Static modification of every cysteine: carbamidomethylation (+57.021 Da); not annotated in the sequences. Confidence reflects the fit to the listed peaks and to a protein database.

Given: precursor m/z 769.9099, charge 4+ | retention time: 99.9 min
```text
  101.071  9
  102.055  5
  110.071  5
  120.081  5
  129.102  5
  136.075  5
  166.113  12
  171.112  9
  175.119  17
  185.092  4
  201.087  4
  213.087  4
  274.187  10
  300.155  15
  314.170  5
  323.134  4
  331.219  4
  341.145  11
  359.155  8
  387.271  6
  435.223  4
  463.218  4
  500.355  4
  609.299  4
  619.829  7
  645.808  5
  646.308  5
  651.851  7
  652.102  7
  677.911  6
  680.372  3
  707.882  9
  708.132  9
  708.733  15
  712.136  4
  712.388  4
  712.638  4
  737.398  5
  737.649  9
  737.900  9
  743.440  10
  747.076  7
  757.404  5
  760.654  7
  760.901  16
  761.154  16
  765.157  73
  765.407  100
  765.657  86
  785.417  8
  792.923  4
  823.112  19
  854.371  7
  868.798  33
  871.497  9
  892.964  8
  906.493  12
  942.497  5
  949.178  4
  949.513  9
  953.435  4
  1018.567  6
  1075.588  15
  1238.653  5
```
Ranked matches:
#1 ETQLHLDDALRGQEDLKEQLAIVERR selected as M+1	85%
#2 anything else	15%
Monoisotopic mass: 3074.6109 Da
Taxon: Homo sapiens
Residues whose order the peaks leave open: A9-D15, L16-E24
What each peak is: 101.071 -> imm. Q, 102.055 -> a1, 110.071 -> imm. H, 166.113 -> y2++, 175.119 -> y1, 213.087 -> b2-H2O, 300.155 -> internal DAL, 331.219 -> y2, 341.145 -> b3-H2O, 359.155 -> b3, 609.299 -> b5, 677.911 -> y11++, 708.733 -> y18+++, 712.136 -> y24++++, 712.388 -> y24++++ iso1, 712.638 -> y24++++ iso2, 737.398 -> y25++++, 737.649 -> y25++++ iso1, 737.900 -> y25++++ iso2, 747.076 -> y19+++, 765.157 -> precursor-H2O++++, 765.407 -> precursor-NH3++++, 765.657 -> precursor-NH3++++ iso1, 785.417 -> y20+++, 823.112 -> y21+++, 868.798 -> y22+++, 906.493 -> y23+++, 949.178 -> y24+++, 949.513 -> y24+++ iso1, 1018.567 -> y17-NH3++

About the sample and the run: Species sampled: Homo sapiens. Digest: trypsin. The spectra were recorded with HCD fragmentation.